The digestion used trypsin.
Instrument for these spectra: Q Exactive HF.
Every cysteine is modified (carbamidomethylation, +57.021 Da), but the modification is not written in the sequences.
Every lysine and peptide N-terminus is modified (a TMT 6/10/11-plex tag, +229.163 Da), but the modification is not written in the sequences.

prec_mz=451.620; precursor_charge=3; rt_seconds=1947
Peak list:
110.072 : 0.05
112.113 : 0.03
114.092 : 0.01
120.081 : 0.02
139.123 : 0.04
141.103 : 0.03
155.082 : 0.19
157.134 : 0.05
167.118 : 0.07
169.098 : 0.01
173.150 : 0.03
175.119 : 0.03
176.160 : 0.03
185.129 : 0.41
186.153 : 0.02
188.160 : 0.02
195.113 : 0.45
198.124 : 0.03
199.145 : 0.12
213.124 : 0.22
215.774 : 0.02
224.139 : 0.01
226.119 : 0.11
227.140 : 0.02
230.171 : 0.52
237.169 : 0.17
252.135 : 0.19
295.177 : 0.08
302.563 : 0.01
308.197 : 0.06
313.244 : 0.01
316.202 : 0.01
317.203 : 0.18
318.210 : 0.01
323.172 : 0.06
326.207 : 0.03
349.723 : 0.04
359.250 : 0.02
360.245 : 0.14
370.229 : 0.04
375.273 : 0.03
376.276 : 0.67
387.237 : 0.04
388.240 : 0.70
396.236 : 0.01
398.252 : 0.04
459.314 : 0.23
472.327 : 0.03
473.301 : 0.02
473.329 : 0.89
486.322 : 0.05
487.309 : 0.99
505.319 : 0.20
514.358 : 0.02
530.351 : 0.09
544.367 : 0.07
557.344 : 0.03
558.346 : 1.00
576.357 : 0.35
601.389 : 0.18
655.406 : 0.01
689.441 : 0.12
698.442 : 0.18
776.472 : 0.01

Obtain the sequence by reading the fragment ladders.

Neutral precursor mass: 1351.838 Da, from m/z 451.620 at charge 3+.

Starting from water plus a proton (19.018), the y series reads from the C-terminus:
y1 376.276: +357.258 = K(+229.16)
y2 473.329: +97.053 = P
y3 544.367: +71.038 = A
y4 601.389: +57.022 = G
y5 698.442: +97.053 = P
From the last y ion to the whole peptide (MH+): 654.40 = a stretch of undetermined residues

b ions read from the N-terminal end; the starting point is a proton (1.007):
b1 317.203: +316.196 = S with the terminal +229.16
b2 388.240: +71.037 = A
b3 487.309: +99.069 = V
b4 558.346: +71.037 = A
b5 655.406: +97.060 = P

Peptide: SAVAPPGAPK | calculated mass: 1351.823 Da.

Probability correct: 0.90
Peak identities:
558.346  b4
487.309  b3
473.329  y2
388.240  b2
376.276  y1
230.171  whole tag
195.113  int. PP
459.314  a3
252.135  int. PPG
155.082  int. PG
601.389  y4
698.442  y5
317.203  b1
237.169  y2²⁺
360.245  a2
226.119  int. PGA
530.351  a4
167.118  int. PP-CO
544.367  y3
323.172  int. APPG
370.229  b2-H2O
349.723  y5²⁺
398.252  y6²⁺
141.103  int. AP-CO
359.250  y1-NH3
655.406  b5
169.098  int. AP